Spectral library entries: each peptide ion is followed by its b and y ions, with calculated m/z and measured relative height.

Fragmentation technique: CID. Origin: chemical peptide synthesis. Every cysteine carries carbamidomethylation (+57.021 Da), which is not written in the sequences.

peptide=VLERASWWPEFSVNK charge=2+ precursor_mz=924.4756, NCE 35
1028.531(100) (b8+)
820.420(61) (y7+)
842.452(25) (b7+)
1254.627(22) (b10+)
1587.795(17) (b13+)
1006.499(16) (y8+)
1401.695(13) (b11+)
594.325(11) (y5+)
753.878(8) (y12++)
447.256(7) (y4+)
1488.727(6) (b12+)
656.373(5) (b6+)
1701.838(5) (b14+)
498.303(4) (b4+)
818.399(3) (y13++)
1192.579(3) (y9+)
1279.611(3) (y10+)
1350.648(3) (y11+)
1125.584(3) (b9+)
723.367(3) (y6+)
569.341(3) (b5+)
360.224(2) (y3+)
851.423(2) (b14++)
261.156(1) (y2+)
701.351(1) (b11++)
874.941(1) (y14++)
744.867(1) (b12++)
627.817(1) (b10++)
794.401(1) (b13++)
640.309(1) (y10++)
596.793(1) (y9++)
342.202(1) (b3+)
1506.749(1) (y12+)
563.296(1) (b9++)
1635.791(1) (y13+)

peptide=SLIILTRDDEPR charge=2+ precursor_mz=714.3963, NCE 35
1156.621(100) (b10+)
1027.578(84) (b9+)
272.172(81) (y2+)
912.551(40) (b8+)
516.241(27) (y4+)
401.214(26) (y3+)
314.207(5) (b3+)
631.268(5) (y5+)
797.524(4) (b7+)
427.292(2) (b4+)
540.376(2) (b5+)
1001.501(2) (y8+)
1253.674(2) (b11+)
614.338(1) (y10++)
641.423(1) (b6+)
787.369(1) (y6+)
888.417(1) (y7+)
501.254(1) (y8++)
557.796(1) (y9++)
399.266(1) (b7++)
1114.585(1) (y9+)
578.814(1) (b10++)
444.712(1) (y7++)

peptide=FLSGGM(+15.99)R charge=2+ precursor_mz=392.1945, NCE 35
523.229(100) (y5+)
261.160(40) (b2+)
436.197(8) (y4+)
348.192(7) (b3+)
379.176(5) (y3+)
262.118(4) (y5++)
636.313(2) (y6+)
175.119(2) (y1+)
318.660(1) (y6++)
609.270(1) (b6+)
322.154(1) (y2+)
462.235(1) (b5+)
405.213(1) (b4+)

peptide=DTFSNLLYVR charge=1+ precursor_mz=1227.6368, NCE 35
1112.610(100) (y9+)
678.309(5) (b6+)
1011.562(3) (y8+)
663.419(2) (y5+)
777.462(2) (y6+)
791.393(2) (b7+)
864.494(2) (y7+)
954.457(1) (b8+)
550.335(1) (y4+)
1053.525(1) (b9+)
437.251(1) (y3+)
565.225(1) (b5+)
451.182(1) (b4+)
364.150(1) (b3+)

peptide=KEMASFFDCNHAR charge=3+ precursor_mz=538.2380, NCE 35
742.806(100) (y12++)
678.285(70) (y11++)
612.764(23) (y10++)
460.196(20) (y7++)
460.222(20) (b4+)
329.148(19) (y5++)
772.315(18) (y6+)
497.258(15) (y4+)
657.289(13) (y5+)
919.384(11) (y7+)
694.323(11) (b6+)
383.215(9) (y3+)
386.661(9) (y6++)
246.156(7) (y2+)
956.418(7) (b8+)
175.119(5) (y1+)
684.279(5) (b11++)
389.185(4) (b3+)
719.798(4) (b12++)
841.391(3) (b7+)
258.145(3) (b2+)
547.254(3) (b5+)
478.713(3) (b8++)
421.199(3) (b7++)
558.728(2) (b9++)
249.133(2) (y4++)
1066.452(2) (y8+)
347.665(2) (b6++)
1153.484(1) (y9+)
192.111(1) (y3++)
195.096(1) (b3++)
274.131(1) (b5++)
533.730(1) (y8++)
1224.521(1) (y10+)
1230.492(1) (b10+)
1116.449(1) (b9+)
1355.562(1) (y11+)

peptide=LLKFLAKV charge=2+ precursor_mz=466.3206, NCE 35
705.466(100) (y6+)
577.371(64) (y5+)
353.237(60) (y6++)
686.460(58) (b6+)
407.781(37) (b7++)
409.779(27) (y7++)
227.175(25) (b2+)
615.423(17) (b5+)
430.302(14) (y4+)
317.218(13) (y3+)
246.181(13) (y2+)
502.339(12) (b4+)
814.555(10) (b7+)
818.550(10) (y7+)
355.270(5) (b3+)
215.655(1) (y4++)
289.189(1) (y5++)
308.215(1) (b5++)

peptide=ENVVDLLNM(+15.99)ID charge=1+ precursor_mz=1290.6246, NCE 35
1157.587(100) (b10+)
1044.503(52) (b9+)
783.425(34) (b7+)
849.402(15) (y7+)
621.291(15) (y5+)
897.468(12) (b8+)
734.375(10) (y6+)
508.207(5) (y4+)
948.471(5) (y8+)
1047.539(5) (y9+)
1161.582(4) (y10+)
670.341(3) (b6+)
394.164(1) (y3+)
557.257(1) (b5+)

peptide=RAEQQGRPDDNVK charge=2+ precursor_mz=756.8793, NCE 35
577.271(100) (b10++)
678.829(55) (y12++)
519.757(53) (b9++)
360.224(29) (y3+)
634.292(25) (b11++)
670.327(22) (b6+)
643.310(21) (y11++)
475.251(21) (y4+)
357.188(16) (b3+)
590.278(15) (y5+)
1038.508(12) (b9+)
578.789(12) (y10++)
1366.646(11) (b12+)
923.481(10) (b8+)
1153.534(10) (b10+)
1028.512(7) (y9+)
485.247(6) (b4+)
826.428(4) (b7+)

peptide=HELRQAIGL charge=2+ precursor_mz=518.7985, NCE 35
424.741(100) (b7++)
368.198(45) (b6++)
770.488(41) (y7+)
453.251(38) (b8++)
899.531(21) (y8+)
267.109(16) (b2+)
735.390(14) (b6+)
848.474(10) (b7+)
657.404(9) (y6+)
501.303(7) (y5+)
189.123(4) (y2+)
332.680(3) (b5++)
536.294(3) (b4+)
302.207(3) (y3+)
664.353(2) (b5+)
380.193(2) (b3+)
905.495(2) (b8+)
373.245(1) (y4+)
268.651(1) (b4++)
450.269(1) (y8++)
385.748(1) (y7++)
329.206(1) (y6++)

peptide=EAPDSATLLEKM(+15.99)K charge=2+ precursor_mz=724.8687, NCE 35
624.829(100) (y11++)
518.789(14) (y9++)
660.347(13) (y12++)
878.502(9) (y7+)
664.370(8) (y5+)
1036.571(7) (y9+)
551.286(6) (y4+)
422.243(6) (y3+)
777.454(5) (y6+)
1027.494(4) (b10+)
785.368(4) (b8+)
1248.650(4) (y11+)
949.539(4) (y8+)
294.148(3) (y2+)
898.452(2) (b9+)
1151.598(2) (y10+)
1302.625(1) (b12+)
651.816(1) (b12++)
571.236(1) (b6+)
1155.589(1) (b11+)
672.284(1) (b7+)
500.199(1) (b5+)
413.167(1) (b4+)
439.754(1) (y7++)
576.302(1) (y10++)
475.273(1) (y8++)
578.298(1) (b11++)
389.231(1) (y6++)
1319.688(1) (y12+)
298.140(1) (b3+)

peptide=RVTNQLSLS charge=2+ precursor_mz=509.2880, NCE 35
456.767(100) (b8++)
799.442(17) (b7+)
712.410(14) (b6+)
400.225(7) (b7++)
219.134(6) (y2+)
599.326(6) (b5+)
419.250(5) (y4+)
306.166(5) (y3+)
471.267(3) (b4+)
356.709(3) (b6++)
357.224(3) (b3+)
912.526(3) (b8+)
256.177(1) (b2+)
661.352(1) (y6+)
547.309(1) (y5+)
762.399(1) (y7+)
300.167(1) (b5++)
861.468(1) (y8+)
236.137(1) (b4++)

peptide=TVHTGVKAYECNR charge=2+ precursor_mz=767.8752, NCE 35
667.817(100) (y11++)
940.431(46) (y7+)
812.336(45) (y6+)
1096.520(40) (y9+)
1197.568(32) (y10+)
741.298(31) (y5+)
595.320(15) (b6+)
599.288(14) (y10++)
449.193(13) (y3+)
578.235(12) (y4+)
1039.499(11) (y8+)
723.415(9) (b7+)
338.182(9) (b3+)
1086.558(8) (b10+)
717.351(6) (y12++)
439.230(6) (b4+)
957.515(5) (b9+)
496.251(5) (b5+)
794.452(3) (b8+)
1334.627(3) (y11+)
1360.631(3) (b12+)
479.261(1) (b9++)
470.719(1) (y7++)
1246.589(1) (b11+)
289.162(1) (y2+)
548.764(1) (y9++)
623.798(1) (b11++)
520.253(1) (y8++)
406.671(1) (y6++)
298.164(1) (b6++)
362.211(1) (b7++)

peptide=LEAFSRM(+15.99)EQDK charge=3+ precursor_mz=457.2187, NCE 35
564.261(100) (y9++)
628.782(19) (y10++)
243.134(15) (b2+)
528.743(7) (y8++)
314.171(2) (b3+)
612.272(1) (b10++)
519.241(1) (y4+)
411.692(1) (y6++)
666.276(1) (y5+)
147.113(1) (y1+)
352.690(1) (b6++)
390.198(1) (y3+)
426.208(1) (b7++)
1127.515(1) (y9+)
260.124(1) (y4++)
548.271(1) (b5+)
262.140(1) (y2+)
704.373(1) (b6+)
490.729(1) (b8++)
195.603(1) (y3++)
851.408(1) (b7+)

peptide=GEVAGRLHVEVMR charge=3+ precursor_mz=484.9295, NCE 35
633.859(100) (y11++)
584.324(48) (y10++)
548.806(42) (y9++)
410.725(19) (b8++)
460.259(16) (b9++)
534.270(13) (y4+)
187.071(9) (b2+)
286.140(8) (b3+)
385.703(7) (y6++)
442.245(6) (y7++)
405.228(6) (y3+)
570.299(5) (b6+)
698.380(5) (y12++)
524.780(5) (b10++)
639.835(5) (b12++)
683.383(4) (b7+)
317.173(4) (y5++)
357.177(3) (b4+)
820.442(3) (b8+)
175.119(2) (y1+)
574.315(2) (b11++)
520.295(2) (y8++)
414.198(2) (b5+)
342.195(1) (b7++)
306.159(1) (y2+)
203.118(1) (y3++)
883.482(1) (y7+)
770.398(1) (y6+)